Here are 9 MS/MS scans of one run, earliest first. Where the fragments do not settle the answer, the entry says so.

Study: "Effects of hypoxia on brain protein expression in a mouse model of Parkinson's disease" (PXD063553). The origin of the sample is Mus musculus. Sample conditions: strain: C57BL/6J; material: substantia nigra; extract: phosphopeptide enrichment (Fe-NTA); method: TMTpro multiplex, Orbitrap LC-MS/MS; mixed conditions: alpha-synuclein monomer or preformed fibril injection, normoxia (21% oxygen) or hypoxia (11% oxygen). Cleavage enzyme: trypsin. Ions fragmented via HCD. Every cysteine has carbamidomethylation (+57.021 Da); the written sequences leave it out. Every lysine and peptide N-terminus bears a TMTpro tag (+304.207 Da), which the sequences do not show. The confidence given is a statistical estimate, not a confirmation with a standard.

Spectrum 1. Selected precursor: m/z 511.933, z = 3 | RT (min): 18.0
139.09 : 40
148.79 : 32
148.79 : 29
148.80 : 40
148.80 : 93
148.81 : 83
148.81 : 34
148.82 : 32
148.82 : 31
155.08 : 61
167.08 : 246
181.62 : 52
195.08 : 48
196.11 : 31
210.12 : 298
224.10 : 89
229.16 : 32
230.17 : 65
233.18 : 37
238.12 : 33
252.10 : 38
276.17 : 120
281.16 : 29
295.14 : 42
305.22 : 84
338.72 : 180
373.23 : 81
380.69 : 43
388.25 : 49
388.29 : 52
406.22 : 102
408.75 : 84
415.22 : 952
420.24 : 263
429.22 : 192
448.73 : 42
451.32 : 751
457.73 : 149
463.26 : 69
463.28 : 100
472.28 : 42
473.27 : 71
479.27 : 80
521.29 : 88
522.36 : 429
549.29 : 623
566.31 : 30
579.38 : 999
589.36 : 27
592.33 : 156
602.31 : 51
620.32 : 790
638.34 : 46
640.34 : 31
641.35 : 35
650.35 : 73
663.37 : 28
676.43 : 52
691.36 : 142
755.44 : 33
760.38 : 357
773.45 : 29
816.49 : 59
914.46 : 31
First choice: DEAAS[+79.9663]PGAK (prob. 99%)
Labelled peaks: 451.32 (y1); 522.36 (y2); 579.38 (y3); 676.43 (y4); 338.72 (y4^2); 420.24 (b1); 549.29 (b2); 620.32 (b3); 691.36 (b4); 373.23 (y5-98^2); 816.49 (y6-98); 408.75 (y6-98^2); 602.31 (b3-18); 760.38 (b5-98); 521.29 (a2); 592.33 (a3); 663.37 (a4); 479.27 (p-98^3); 155.08 (PG internal); 305.22 (whole tag)

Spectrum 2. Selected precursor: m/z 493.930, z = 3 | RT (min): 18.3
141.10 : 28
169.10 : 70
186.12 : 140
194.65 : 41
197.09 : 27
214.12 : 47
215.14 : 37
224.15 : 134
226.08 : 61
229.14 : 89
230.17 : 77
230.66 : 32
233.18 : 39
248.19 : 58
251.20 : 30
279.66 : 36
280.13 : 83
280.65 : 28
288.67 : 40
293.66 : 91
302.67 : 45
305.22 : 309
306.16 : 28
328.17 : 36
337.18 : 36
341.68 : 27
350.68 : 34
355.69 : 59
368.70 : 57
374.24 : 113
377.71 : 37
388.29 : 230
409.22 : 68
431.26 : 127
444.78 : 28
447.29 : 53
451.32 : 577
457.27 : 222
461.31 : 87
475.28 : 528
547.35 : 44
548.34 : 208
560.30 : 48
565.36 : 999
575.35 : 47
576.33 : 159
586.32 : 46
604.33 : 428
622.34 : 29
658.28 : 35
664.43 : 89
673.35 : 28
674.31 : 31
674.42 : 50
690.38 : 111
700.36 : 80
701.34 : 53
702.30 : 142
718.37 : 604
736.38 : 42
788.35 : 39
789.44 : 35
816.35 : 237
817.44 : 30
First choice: S[+79.9663]TENVNK (prob. 80%); else ST[+79.9663]ENVNK (prob. 15%)
The site of the modification is ambiguous.
Labelled peaks under the best match: 451.32 (y1); 565.36 (y2); 664.43 (y3); 702.30 (b3); 816.35 (b4); 547.35 (y2-18); 548.34 (y2-17); 475.28 (b2-98); 604.33 (b3-98); 718.37 (b4-98); 817.44 (b5-98); 674.31 (a3); 788.35 (a4); 186.12 (NV-28 internal); 214.12 (NV internal); 305.22 (whole tag)

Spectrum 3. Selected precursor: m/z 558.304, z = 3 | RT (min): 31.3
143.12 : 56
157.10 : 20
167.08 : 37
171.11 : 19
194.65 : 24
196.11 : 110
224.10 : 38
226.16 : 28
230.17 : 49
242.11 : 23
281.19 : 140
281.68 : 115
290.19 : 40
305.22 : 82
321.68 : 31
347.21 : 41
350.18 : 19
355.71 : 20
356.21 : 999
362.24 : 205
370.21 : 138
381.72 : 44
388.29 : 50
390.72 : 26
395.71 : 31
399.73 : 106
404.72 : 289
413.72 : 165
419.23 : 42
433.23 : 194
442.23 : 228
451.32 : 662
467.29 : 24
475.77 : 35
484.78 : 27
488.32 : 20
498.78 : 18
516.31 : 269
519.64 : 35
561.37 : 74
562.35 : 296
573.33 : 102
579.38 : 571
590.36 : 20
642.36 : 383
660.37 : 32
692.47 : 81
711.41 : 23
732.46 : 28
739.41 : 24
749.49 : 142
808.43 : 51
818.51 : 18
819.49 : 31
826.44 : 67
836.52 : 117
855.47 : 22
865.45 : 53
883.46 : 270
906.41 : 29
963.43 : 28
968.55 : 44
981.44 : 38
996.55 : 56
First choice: GPGGS[+79.9663]PSGLQK (prob. 99%)
Labelled peaks: 451.32 (y1); 226.16 (y1^2); 579.38 (y2); 290.19 (y2^2); 692.47 (y3); 749.49 (y4); 836.52 (y5); 467.29 (y6^2); 362.24 (b1); 516.31 (b3); 573.33 (b4); 981.44 (b8); 561.37 (y2-18); 562.35 (y2-17); 281.68 (y2-17^2); 732.46 (y4-17); 818.51 (y5-18); 819.49 (y5-17); 642.36 (b5-98); 739.41 (b6-98); 826.44 (b7-98); 906.41 (b7-18); 883.46 (b8-98); 963.43 (b8-18); 996.55 (b9-98); 488.32 (a3); 143.12 (GL-28 internal); 171.11 (GL internal); 224.10 (PSG-18 internal); 242.11 (PSG internal); 305.22 (whole tag)

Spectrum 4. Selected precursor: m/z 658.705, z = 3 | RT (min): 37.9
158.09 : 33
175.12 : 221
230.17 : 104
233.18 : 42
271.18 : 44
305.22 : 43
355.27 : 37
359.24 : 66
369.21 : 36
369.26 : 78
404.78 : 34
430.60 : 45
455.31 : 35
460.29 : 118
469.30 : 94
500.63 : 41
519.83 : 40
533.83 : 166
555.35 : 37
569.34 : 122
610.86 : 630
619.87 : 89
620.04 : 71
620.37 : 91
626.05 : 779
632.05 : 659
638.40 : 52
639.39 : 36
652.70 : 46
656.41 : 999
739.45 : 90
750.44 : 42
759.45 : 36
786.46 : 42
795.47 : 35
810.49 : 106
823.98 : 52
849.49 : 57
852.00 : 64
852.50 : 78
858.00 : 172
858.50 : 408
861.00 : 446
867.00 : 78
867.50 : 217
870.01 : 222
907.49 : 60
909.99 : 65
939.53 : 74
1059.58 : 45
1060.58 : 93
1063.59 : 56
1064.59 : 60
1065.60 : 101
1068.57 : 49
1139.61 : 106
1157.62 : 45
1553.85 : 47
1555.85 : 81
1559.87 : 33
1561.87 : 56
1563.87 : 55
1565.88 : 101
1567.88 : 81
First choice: KAEEAT[+79.9663]PVTALR (prob. 99%)
Labelled peaks: 175.12 (y1); 359.24 (y3); 460.29 (y4); 656.41 (y6); 369.26 (b1^2); 404.78 (b2^2); 469.30 (b3^2); 533.83 (b4^2); 569.34 (b5^2); 158.09 (y1-17); 271.18 (y2-17); 638.40 (y6-18); 639.39 (y6-17); 739.45 (y7-98); 810.49 (y8-98); 939.53 (y9-98); 1068.57 (y10-98); 1139.61 (y11-98); 610.86 (b6-98^2); 759.45 (b9-98^2); 626.05 (p-98^3); 652.70 (p-18^3); 369.21 (PVTA internal); 305.22 (whole tag)

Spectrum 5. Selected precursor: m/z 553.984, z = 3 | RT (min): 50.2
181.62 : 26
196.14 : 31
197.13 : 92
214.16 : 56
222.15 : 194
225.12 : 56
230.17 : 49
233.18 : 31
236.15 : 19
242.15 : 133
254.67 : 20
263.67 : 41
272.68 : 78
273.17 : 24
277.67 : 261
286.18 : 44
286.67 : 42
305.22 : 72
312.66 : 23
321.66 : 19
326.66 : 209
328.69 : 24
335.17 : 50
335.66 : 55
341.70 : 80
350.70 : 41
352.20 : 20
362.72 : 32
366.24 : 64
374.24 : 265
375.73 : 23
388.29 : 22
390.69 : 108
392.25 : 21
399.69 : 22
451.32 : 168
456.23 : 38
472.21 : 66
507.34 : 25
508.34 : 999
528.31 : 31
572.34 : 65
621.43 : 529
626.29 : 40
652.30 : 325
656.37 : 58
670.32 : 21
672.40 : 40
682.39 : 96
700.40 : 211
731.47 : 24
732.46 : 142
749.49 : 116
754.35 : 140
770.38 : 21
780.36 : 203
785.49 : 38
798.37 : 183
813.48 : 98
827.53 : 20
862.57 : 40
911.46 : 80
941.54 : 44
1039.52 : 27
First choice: S[+79.9663]PTQLQLGK (prob. 99%)
Labelled peaks: 451.32 (y1); 508.34 (y2); 254.67 (y2^2); 621.43 (y3); 749.49 (y4); 862.57 (y5); 472.21 (b1); 670.32 (b3); 798.37 (b4); 911.46 (b5); 1039.52 (b6); 731.47 (y4-18); 732.46 (y4-17); 572.34 (b3-98); 652.30 (b3-18); 700.40 (b4-98); 780.36 (b4-18); 813.48 (b5-98); 941.54 (b6-98); 770.38 (a4); 214.16 (QL-28 internal); 242.15 (QL internal); 305.22 (whole tag)

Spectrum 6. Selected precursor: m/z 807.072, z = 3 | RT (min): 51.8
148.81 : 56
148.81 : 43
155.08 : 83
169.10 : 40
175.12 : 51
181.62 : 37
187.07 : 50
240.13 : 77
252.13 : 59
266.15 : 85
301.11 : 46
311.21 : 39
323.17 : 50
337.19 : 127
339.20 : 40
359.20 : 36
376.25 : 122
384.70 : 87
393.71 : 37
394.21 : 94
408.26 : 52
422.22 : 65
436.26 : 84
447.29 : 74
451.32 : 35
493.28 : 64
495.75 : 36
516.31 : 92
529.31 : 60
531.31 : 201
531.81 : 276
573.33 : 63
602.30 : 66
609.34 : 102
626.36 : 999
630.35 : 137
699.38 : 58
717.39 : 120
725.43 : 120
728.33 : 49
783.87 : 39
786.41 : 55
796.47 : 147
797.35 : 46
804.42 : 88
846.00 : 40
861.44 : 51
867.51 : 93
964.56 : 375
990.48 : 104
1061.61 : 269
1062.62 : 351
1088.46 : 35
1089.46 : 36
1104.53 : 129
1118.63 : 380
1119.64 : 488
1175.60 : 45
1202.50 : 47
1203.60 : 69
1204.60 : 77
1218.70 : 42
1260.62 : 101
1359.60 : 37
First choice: AAS[+79.9663]GGSSGENVGPPAAVPGPLSR (prob. 99%)
Labelled peaks: 175.12 (y1); 529.31 (y5); 626.36 (y6); 725.43 (y7); 796.47 (y8); 867.51 (y9); 964.56 (y10); 1061.61 (y11); 531.31 (y11^2); 1118.63 (y12); 376.25 (b1); 447.29 (b2); 728.33 (b5); 1088.46 (b9); 1202.50 (b10); 609.34 (y6-17); 516.31 (b3-98); 573.33 (b4-98); 630.35 (b5-98); 717.39 (b6-98); 797.35 (b6-18); 804.42 (b7-98); 861.44 (b8-98); 990.48 (b9-98); 1104.53 (b10-98); 1203.60 (b11-98); 1260.62 (b12-98); 155.08 (GP internal); 169.10 (PA internal); 187.07 (GE internal); 240.13 (PAA internal); 252.13 (GPP internal); 266.15 (PPA internal); 301.11 (GEN internal); 323.17 (GPPA internal); 337.19 (PPAA internal); 339.20 (PAAV internal); 436.26 (PPAAV internal); 493.28 (PAAVPG internal); 1062.62 (y11+i); 1089.46 (b9+i); 1119.64 (y12+i); 1204.60 (b11-98+i)

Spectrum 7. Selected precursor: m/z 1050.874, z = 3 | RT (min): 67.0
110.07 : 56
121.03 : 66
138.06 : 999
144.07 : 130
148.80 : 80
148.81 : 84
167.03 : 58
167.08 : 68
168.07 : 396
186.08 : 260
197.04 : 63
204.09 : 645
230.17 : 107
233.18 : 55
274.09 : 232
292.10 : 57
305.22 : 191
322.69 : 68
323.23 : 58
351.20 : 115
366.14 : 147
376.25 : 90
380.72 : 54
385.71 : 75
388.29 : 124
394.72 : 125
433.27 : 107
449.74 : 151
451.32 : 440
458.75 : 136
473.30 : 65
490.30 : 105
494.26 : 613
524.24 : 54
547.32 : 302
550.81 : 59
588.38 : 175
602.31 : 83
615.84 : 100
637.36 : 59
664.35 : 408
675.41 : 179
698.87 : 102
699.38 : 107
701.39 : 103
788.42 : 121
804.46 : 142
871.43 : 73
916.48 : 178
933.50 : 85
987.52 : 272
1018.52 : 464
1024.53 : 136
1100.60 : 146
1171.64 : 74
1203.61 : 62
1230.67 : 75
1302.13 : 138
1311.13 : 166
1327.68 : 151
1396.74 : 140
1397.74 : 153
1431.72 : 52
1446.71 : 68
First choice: AGGGPGSQALAGDSLIPS[+79.9663]PSLEESHK (prob. 98%)
Labelled peaks: 451.32 (y1); 588.38 (y2); 675.41 (y3); 804.46 (y4); 933.50 (y5); 1230.67 (y8); 615.84 (y8^2); 376.25 (b1); 433.27 (b2); 490.30 (b3); 547.32 (b4); 701.39 (b6); 788.42 (b7); 916.48 (b8); 987.52 (b9); 1100.60 (b10); 1171.64 (b11); 1396.74 (y10-98); 698.87 (y10-98^2); 110.07 (immonium H); 305.22 (whole tag); 699.38 (y10-98^2+i); 1397.74 (y10-98+i)

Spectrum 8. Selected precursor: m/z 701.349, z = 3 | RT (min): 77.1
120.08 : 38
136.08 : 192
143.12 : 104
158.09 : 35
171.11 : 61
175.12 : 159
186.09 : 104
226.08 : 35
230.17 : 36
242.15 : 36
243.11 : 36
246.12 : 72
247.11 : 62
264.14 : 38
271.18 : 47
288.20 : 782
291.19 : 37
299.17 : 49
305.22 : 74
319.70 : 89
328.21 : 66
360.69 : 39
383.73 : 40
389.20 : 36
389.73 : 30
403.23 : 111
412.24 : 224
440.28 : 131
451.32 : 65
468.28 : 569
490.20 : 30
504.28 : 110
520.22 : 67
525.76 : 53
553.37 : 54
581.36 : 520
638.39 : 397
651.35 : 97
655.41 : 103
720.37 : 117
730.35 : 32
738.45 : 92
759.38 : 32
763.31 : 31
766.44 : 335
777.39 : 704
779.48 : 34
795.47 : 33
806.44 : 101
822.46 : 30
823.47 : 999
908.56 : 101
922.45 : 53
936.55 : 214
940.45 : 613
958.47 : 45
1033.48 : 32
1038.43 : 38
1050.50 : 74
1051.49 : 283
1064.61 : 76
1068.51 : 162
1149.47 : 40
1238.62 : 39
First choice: YLGQGLQYGS[+79.9663]FTDLR (prob. 99%)
Labelled peaks: 175.12 (y1); 288.20 (y2); 403.23 (y3); 504.28 (y4); 651.35 (y5); 1038.43 (y8); 468.28 (b1); 581.36 (b2); 638.39 (b3); 766.44 (b4); 823.47 (b5); 936.55 (b6); 1064.61 (b7); 158.09 (y1-17); 271.18 (y2-17); 720.37 (y6-98); 360.69 (y6-98^2); 777.39 (y7-98); 389.20 (y7-98^2); 940.45 (y8-98); 1068.51 (y9-98); 1149.47 (y9-17); 1238.62 (y11-98); 806.44 (b5-17); 440.28 (a1); 553.37 (a2); 738.45 (a4); 795.47 (a5); 908.56 (a6); 143.12 (LG-28 internal); 171.11 (LG internal); 186.09 (GQ internal); 242.15 (LQ internal); 243.11 (GQG internal); 299.17 (LGQ internal); 120.08 (immonium F); 136.08 (immonium Y); 305.22 (whole tag)

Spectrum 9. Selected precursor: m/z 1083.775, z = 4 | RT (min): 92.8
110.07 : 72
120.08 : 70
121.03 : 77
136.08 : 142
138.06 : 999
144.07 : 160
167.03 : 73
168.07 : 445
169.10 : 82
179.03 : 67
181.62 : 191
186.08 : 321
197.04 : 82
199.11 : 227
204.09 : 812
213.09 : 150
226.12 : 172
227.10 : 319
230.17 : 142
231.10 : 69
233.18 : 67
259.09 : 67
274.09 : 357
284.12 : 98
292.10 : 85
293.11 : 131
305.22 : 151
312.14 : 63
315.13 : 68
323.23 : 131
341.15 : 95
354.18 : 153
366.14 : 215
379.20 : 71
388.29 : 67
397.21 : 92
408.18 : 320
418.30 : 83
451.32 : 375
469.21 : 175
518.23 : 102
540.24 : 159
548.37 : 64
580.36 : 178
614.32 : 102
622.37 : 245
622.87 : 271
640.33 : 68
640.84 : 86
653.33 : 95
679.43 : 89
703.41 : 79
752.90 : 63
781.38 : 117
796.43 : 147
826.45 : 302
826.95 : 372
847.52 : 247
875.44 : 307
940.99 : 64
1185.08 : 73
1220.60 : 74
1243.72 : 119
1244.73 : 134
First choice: GHDLS[+79.9663]PLASDILTNTSGSMDEGDDYLPPTTPAVEK (prob. 55%)
Labelled peaks: 451.32 (y1); 580.36 (y2); 679.43 (y3); 847.52 (y5); 1243.72 (y9); 622.37 (y9^2); 614.32 (b3); 796.43 (b5-98); 640.33 (b10-98^2); 110.07 (immonium H); 136.08 (immonium Y); 305.22 (whole tag); 622.87 (y9^2+i); 640.84 (b10-98^2+i); 1244.73 (y9+i)